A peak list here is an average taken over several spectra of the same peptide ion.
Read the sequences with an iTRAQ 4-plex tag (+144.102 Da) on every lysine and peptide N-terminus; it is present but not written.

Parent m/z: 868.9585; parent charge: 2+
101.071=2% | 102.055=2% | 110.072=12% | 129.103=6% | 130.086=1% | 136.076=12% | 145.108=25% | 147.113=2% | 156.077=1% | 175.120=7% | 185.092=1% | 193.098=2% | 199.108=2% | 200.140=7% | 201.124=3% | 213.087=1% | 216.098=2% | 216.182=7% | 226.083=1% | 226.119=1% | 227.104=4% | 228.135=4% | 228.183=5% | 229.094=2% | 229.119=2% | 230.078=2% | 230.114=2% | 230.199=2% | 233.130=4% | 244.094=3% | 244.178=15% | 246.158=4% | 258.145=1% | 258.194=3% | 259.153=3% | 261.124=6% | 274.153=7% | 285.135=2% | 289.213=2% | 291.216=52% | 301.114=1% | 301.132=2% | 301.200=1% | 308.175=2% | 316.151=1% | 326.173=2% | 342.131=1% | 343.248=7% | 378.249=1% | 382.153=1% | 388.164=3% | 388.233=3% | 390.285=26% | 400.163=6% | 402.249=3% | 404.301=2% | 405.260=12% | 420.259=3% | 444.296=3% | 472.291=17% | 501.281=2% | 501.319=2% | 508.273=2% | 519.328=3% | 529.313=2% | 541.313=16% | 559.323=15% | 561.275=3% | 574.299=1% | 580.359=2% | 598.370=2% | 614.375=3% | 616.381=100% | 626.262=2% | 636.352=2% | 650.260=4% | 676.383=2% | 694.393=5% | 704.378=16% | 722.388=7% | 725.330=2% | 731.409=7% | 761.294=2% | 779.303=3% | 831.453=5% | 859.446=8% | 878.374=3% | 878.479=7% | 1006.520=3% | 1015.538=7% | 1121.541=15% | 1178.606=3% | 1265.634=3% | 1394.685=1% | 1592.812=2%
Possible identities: {"VVESYHFDPEVK": "99%"}
Modified residues: only the fixed ones; Calculated monoisotopic mass: 1735.9025 Da; Explained intensity: 75%; Cleavages seen: 11 of 11; Residues whose order the peaks leave open: none
Ion assignments: 291.216 (y1); 390.285 (y2); 519.328 (y3); 616.381 (y4); 731.409 (y5); 878.479 (y6); 1015.538 (y7); 508.273 (y7++); 1178.606 (y8); 1265.634 (y9); 1394.685 (y10); 244.178 (b1); 343.248 (b2); 472.291 (b3); 559.323 (b4); 722.388 (b5); 859.446 (b6); 1006.520 (b7); 1121.541 (b8); 561.275 (b8++); 501.319 (y3-H2O); 598.370 (y4-H2O); 541.313 (b4-H2O); 704.378 (b5-H2O); 216.182 (a1); 444.296 (a3); 694.393 (a5); 831.453 (a6); 185.092 (internal DP-CO); 199.108 (internal PE-CO); 201.124 (internal VE-CO); 213.087 (internal DP); 227.104 (internal PE); 229.119 (internal VE); 285.135 (internal HF); 301.132 (internal YH); 316.151 (internal VES); 326.173 (internal PEV); 342.131 (internal DPE); 388.164 (internal SYH); 400.163 (internal HFD); 102.055 (E immonium); 110.072 (H immonium); 136.076 (Y immonium); 145.108 (tag ion)

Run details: The material is from Plasmodium falciparum. Ions fragmented via HCD.